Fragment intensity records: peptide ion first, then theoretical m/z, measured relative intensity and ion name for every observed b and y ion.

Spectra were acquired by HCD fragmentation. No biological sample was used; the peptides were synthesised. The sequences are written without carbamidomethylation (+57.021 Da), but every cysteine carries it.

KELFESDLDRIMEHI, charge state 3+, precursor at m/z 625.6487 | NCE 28
132.102 | 11 "y(1)"
258.145 | 9 "b(2)"
269.161 | 27 "y(2)"
371.229 | 13 "b(3)"
398.203 | 7 "y(3)"
399.718 | 10 "y(6)^2+"
457.232 | 3 "y(7)^2+"
513.774 | 27 "y(8)^2+"
518.297 | 3 "b(4)"
529.244 | 6 "y(4)"
614.803 | 17 "y(10)^2+"
617.309 | 5 "b(10)^2+"
642.328 | 2 "y(5)"
647.340 | 4 "b(5)"
673.851 | 5 "b(11)^2+"
679.324 | 23 "y(11)^2+"
739.371 | 8 "b(12)^2+"
752.859 | 59 "y(12)^2+"
798.429 | 4 "y(6)"
803.893 | 79 "b(13)^2+"
809.401 | 100 "y(13)^2+"
849.399 | 11 "b(7)"
872.422 | 34 "b(14)^2+"
873.922 | 86 "y(14)^2+"
1026.540 | 3 "y(8)"
1077.510 | 4 "b(9)"
1228.599 | 3 "y(10)"
1357.642 | 3 "y(11)"

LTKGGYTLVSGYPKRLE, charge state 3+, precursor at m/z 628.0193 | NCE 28
148.060 | 4 "y(1)"
215.139 | 13 "b(2)"
321.700 | 16 "y(5)^2+"
343.234 | 4 "b(3)"
361.198 | 1 "b(7)^2+"
400.255 | 2 "b(4)"
403.232 | 4 "y(6)^2+"
417.246 | 2 "y(3)"
417.740 | 3 "b(8)^2+"
431.743 | 4 "y(7)^2+"
457.277 | 1 "b(5)"
467.274 | 1 "b(9)^2+"
475.259 | 15 "y(8)^2+"
510.790 | 2 "b(10)^2+"
524.793 | 9 "y(9)^2+"
545.341 | 2 "y(4)"
581.335 | 3 "y(10)^2+"
620.340 | 6 "b(6)"
631.859 | 6 "y(11)^2+"
642.393 | 36 "y(5)"
713.390 | 4 "y(12)^2+"
721.388 | 8 "b(7)"
741.901 | 14 "y(13)^2+"
770.412 | 100 "y(14)^2+"
805.457 | 4 "y(6)"
834.459 | 73 "y(15)^2+"
834.472 | 73 "b(8)"
862.478 | 14 "y(7)"
884.983 | 12 "y(16)^2+"
933.540 | 3 "b(9)"
949.510 | 31 "y(8)"
1048.579 | 9 "y(9)"
1077.594 | 4 "b(11)"
1161.663 | 1 "y(10)"

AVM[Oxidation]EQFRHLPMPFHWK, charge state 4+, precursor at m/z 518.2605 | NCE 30
147.113 | 18 "y(1)"
171.113 | 40 "b(2)"
333.192 | 24 "y(2)"
357.690 | 11 "y(5)^2+"
450.241 | 3 "y(10)^3+"
470.251 | 16 "y(3)"
471.736 | 33 "y(7)^2+"
508.243 | 4 "b(8)^2+"
564.785 | 18 "b(9)^2+"
613.311 | 21 "b(10)^2+"
617.319 | 3 "y(4)"
633.976 | 100 "y(14)^3+"
666.999 | 11 "y(15)^3+"
674.858 | 9 "y(10)^2+"
678.831 | 4 "b(11)^2+"
714.372 | 71 "y(5)"
878.419 | 4 "b(7)"
942.465 | 45 "y(7)"

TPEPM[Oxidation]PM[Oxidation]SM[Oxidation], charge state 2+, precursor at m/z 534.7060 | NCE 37
166.053 | 100 "y(1)"
199.108 | 51 "b(2)"
253.085 | 59 "y(2)"
328.150 | 13 "b(3)"
497.173 | 30 "y(4)"
572.238 | 68 "b(5)"

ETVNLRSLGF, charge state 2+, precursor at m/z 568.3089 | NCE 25
166.086 | 71 "y(1)"
223.108 | 100 "y(2)"
231.098 | 24 "b(2)"
330.166 | 4 "b(3)"
336.192 | 4 "y(3)"
400.717 | 1 "b(7)^2+"
403.730 | 8 "y(7)^2+"
423.224 | 8 "y(4)"
444.209 | 5 "b(4)"
453.264 | 16 "y(8)^2+"
457.259 | 3 "b(8)^2+"
485.769 | 6 "b(9)^2+"
503.788 | 3 "y(9)^2+"
557.293 | 2 "b(5)"
579.325 | 62 "y(5)"
692.409 | 42 "y(6)"
713.394 | 8 "b(6)"
800.426 | 7 "b(7)"
806.452 | 100 "y(7)"
905.520 | 63 "y(8)"
913.510 | 34 "b(8)"
970.532 | 24 "b(9)"
1006.568 | 4 "y(9)"

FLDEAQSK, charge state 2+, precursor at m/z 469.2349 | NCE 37
147.113 | 39 "y(1)"
234.145 | 65 "y(2)"
261.160 | 14 "b(2)"
362.203 | 25 "y(3)"
376.187 | 3 "b(3)"
433.241 | 46 "y(4)"
562.283 | 36 "y(5)"
677.310 | 100 "y(6)"
790.394 | 26 "y(7)"